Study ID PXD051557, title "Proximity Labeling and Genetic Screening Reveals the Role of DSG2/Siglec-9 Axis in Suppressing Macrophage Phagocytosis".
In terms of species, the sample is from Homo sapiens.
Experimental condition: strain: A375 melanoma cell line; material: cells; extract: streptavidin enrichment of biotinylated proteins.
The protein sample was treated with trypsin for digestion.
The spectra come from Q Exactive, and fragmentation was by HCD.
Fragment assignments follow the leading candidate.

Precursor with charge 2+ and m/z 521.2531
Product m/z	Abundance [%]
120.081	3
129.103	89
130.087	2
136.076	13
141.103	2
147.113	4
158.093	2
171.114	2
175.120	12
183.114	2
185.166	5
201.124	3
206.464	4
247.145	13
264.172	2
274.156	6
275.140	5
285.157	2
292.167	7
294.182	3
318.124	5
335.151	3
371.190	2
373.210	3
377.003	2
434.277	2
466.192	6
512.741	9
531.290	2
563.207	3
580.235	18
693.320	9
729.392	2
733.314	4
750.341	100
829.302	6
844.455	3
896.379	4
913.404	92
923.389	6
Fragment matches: 136.08 immonium Y, 158.09 y1-NH3, 171.11 int. GL, 175.12 y1, 264.17 a2, 274.16 b2-H2O, 275.14 b2-NH3, 285.16 int. GLN, 292.17 b2, 318.12 y2-NH3, 335.15 y2, 466.19 y3, 512.74 prec-NH3(2+), 563.21 y4-NH3, 580.24 y4, 693.32 y5, 733.31 y6-NH3, 750.34 y6, 896.38 y7-NH3, 913.40 y7
Candidates:
- KYGLNMC(+57.02)R (confidence 99%)
Modified residues: carbamidomethylation on C7 | Intensity explained: 65% | Bonds covered: 7 of 7 | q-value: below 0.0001 | Neutral mass: 1040.492 Da | Order taken from the database: none